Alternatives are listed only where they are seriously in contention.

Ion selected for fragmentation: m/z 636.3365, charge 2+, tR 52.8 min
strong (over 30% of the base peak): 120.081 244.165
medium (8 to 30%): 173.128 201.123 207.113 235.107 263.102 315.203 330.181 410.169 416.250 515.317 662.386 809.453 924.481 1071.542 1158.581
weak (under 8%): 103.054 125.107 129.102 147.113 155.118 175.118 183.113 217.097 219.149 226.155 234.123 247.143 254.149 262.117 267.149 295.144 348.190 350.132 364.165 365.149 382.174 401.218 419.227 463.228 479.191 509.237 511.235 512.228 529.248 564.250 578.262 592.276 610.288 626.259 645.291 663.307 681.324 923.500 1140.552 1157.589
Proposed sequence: ISFN[Deamidated]FFVTAPK
Certainty: 0.99
Other possibilities: none close
Modified residues: deamidation on N4
Explained intensity: 89%
Bonds covered: 10 of 10
Protein: Angiotensin-converting enzyme 2 (ACE2, Q9BYF1)
Stretches of unproven order: none
Fragment assignments:
  120.08 imm F
  129.10 y1-H2O
  147.11 y1
  173.13 a2
  183.11 b2-H2O
  201.12 b2
  207.11 int. SF-CO
  217.10 int. SF-H2O
  219.15 int. FV-CO
  226.16 y2-H2O
  235.11 int. SF
  244.17 y2
  247.14 int. FV
  263.10 int. FN[Deamidated]
  267.15 int. FF-CO
  295.14 int. FF
  315.20 y3
  330.18 b3-H2O
  348.19 b3
  350.13 int. SFN[Deamidated]
  410.17 int. FN[Deamidated]F
  416.25 y4
  419.23 int. FVTA
  509.24 int. N[Deamidated]FFV
  515.32 y5
  592.28 b5-H2O
  610.29 b5
  662.39 y6
  809.45 y7
  924.48 y8
  1071.54 y9
  1158.58 y10

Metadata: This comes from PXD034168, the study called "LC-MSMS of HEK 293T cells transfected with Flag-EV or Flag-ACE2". Sample species: Homo sapiens. The sample: strain: HEK293T; material: cell lysate; genotype: Flag-ACE2 overexpression; treatment: bait: Flag-ACE2; extract: anti-FLAG M2 immunoprecipitation, whole gel lane. For digestion, trypsin was used. The peptide ions were fragmented by HCD; the mass spectrometer was Q Exactive HF.